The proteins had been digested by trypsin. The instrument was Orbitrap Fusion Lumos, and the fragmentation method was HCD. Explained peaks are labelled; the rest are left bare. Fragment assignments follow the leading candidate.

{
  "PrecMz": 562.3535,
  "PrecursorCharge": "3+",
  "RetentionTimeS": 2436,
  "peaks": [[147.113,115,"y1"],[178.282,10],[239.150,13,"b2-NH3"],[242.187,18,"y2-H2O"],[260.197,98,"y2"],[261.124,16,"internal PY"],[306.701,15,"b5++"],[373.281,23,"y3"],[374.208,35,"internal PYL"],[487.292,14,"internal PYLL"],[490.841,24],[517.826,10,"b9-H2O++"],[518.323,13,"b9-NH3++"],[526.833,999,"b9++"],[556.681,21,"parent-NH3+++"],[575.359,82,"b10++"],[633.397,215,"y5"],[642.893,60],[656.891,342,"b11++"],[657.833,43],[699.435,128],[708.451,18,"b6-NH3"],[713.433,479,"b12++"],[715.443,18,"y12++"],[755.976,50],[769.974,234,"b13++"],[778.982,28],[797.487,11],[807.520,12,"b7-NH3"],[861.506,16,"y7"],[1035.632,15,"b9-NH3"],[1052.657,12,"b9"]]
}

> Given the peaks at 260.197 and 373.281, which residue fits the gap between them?
It works out to 113.084, which fits leucine or isoleucine (L/I) (residue mass 113.084).

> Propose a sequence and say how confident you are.
VRVTRLVLDPYLLK (prob. 0.99)